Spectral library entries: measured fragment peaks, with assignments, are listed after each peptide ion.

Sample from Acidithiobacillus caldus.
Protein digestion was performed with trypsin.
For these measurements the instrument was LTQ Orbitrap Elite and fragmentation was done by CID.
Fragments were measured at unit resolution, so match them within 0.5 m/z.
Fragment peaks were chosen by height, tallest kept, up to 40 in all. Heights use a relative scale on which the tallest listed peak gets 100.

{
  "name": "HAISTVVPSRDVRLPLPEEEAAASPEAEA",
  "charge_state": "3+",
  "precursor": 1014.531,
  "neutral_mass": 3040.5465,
  "mass": [516.33,542.37,766.06,829.49,843.21,847.19,871.75,912.35,918.74,942.25,951.05,975.98,979.22,985.22,996.51,997.56,1002.80,1114.03,1149.43,1167.99,1184.70,1185.57,1217.33,1218.29,1220.62,1255.35,1264.20,1267.26,1317.88,1361.29,1373.23,1376.76,1377.66,1408.39,1412.65,1417.13,1417.84,1452.89,1453.66,1530.60],
  "rel_int": [11,6,8,10,14,13,18,7,29,31,9,9,13,100,10,12,11,12,13,23,12,10,15,11,51,47,56,13,22,93,16,7,15,9,19,22,98,13,12,11],
  "assignment": ["y5","","","","","","b16^2+","b26-H2O^3+","","b27^3+","","","","","","y19^2+","","b20^2+","b21^2+","y22^2+","b22^2+","","y23^2+","","b23^2+","","","","","","","b26^2+","","y27-H2O^2+","b27^2+","y27^2+","","y28^2+","",""]
}
Confidence in the match: 99%

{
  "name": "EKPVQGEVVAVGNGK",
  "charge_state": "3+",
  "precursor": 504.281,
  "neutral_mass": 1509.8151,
  "mass": [240.15,273.19,288.40,322.74,372.40,375.25,376.31,411.32,425.31,426.05,434.29,447.25,460.79,461.41,469.87,474.37,475.12,483.81,484.42,486.79,492.67,510.54,516.26,519.52,545.31,546.30,560.05,569.00,597.43,610.44,627.45,644.40,645.42,709.58,743.52,750.46,849.48,850.51,867.70,948.60],
  "rel_int": [8,10,10,33,10,79,14,10,31,7,24,7,20,6,15,85,62,33,9,8,28,32,24,23,100,24,31,47,8,6,16,45,10,6,6,11,31,9,10,11],
  "assignment": ["b2-H2O","y6^2+","","y7^2+","y8^2+","y4","y4 isotope","","b8-H2O^2+","","b8^2+","","","y14^3+","","y5","","b9^2+","","","","b10-H2O^2+","","b10^2+","y6","y6 isotope","b11-H2O^2+","b11^2+","b12^2+","","y13^2+","y7","y7 isotope","","y8","b7-H2O","","","b8","b9-H2O"]
}
Confidence in the match: 99%

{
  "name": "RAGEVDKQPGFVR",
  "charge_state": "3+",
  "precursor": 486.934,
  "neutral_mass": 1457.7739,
  "mass": [274.18,288.20,343.25,386.25,387.28,414.29,416.41,425.17,433.99,442.79,443.50,450.04,451.00,452.22,458.24,465.11,466.81,468.29,469.29,470.16,472.18,475.44,477.87,481.39,513.38,523.69,546.73,552.89,558.24,575.35,576.38,612.78,617.19,628.35,629.35,630.41,657.52,703.43,756.45,757.41],
  "rel_int": [7,13,19,15,8,10,16,9,69,33,10,6,21,9,6,16,6,7,11,11,7,9,37,7,10,6,7,24,7,100,23,9,10,26,9,8,7,10,42,13],
  "assignment": ["y2","y5^2+","","","","b4","y7^2+","","b8-H2O^2+","b8^2+","","","","","","","","","","","","","","","b5","","","","","y5","y5 isotope","","","b6","b6 isotope","","","y6","b7","b7 isotope"]
}
Confidence in the match: 99%

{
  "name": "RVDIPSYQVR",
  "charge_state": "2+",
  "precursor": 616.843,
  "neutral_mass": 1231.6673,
  "mass": [255.18,256.22,282.30,299.25,312.17,353.28,354.23,371.25,372.38,484.34,485.28,587.12,595.83,596.98,599.42,601.77,602.61,607.68,608.61,650.48,668.44,732.36,749.49,750.63,807.26,831.48,862.56,863.55,864.44,959.58,960.51,977.60,978.63,989.51,1030.63,1058.69,1059.65,1076.67,1077.65,1173.75],
  "rel_int": [3,4,3,6,4,4,13,68,9,19,5,3,4,10,5,4,4,15,100,4,6,4,31,12,5,6,96,40,3,8,7,8,6,5,6,10,6,9,3,3],
  "assignment": ["","","","","","b3-H2O","b3-NH3","b3","b3 isotope","b4","b4 isotope","","","","","","","parent-H2O^2+","","b6-H2O","b6","y6-NH3","y6","y6 isotope","","b7","y7","y7 isotope","","b8","","y8","y8 isotope","","a9","b9","","y9","y9 isotope",""]
}
Confidence in the match: 99%